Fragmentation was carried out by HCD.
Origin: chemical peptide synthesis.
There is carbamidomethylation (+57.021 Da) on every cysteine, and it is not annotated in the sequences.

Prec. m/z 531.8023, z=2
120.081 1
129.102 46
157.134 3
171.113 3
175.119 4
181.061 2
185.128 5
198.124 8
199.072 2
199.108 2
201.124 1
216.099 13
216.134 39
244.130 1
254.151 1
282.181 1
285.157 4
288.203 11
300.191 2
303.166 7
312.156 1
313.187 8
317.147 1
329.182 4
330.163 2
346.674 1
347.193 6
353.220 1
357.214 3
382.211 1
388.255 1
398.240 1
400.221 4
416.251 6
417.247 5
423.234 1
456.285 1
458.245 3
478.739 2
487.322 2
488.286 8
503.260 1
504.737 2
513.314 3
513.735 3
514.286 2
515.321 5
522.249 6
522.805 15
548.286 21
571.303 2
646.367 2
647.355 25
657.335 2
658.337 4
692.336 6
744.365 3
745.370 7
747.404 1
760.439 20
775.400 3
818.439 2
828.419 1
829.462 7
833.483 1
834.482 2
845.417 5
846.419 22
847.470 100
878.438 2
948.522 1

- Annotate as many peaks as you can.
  {"y1 +R": 175.12, "y2 +L": 288.20, "y3 +E": 417.25, "y4 +M": 548.29, "y5 +V": 647.36, "y6 +L": 760.44, "y7 +S": 847.47, "y8 2+ +K": 488.29, "b2 +SK": 216.13, "b3 +S": 303.17, "b4 +L": 416.25, "b5 +V": 515.32, "b7 +ME": 775.40, "y3-NH3": 400.22, "y7-H2O": 829.46, "b2-H2O": 198.12, "b2-NH3": 199.11, "b3-H2O": 285.16, "b4-H2O": 398.24, "a4": 388.26, "a5": 487.32, "a7": 747.40, "int SL": 201.12, "int SLV-H2O": 282.18, "int SLV": 300.19}

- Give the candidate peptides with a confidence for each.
  SKSLVMELR [firm]
Apparently also in the isolation window: SQTSSFFTR, 2+, precursor 530.76. Ions: b2 216.10, b3 317.15, y3 423.23, y5 657.34, y6 744.37, y7 845.42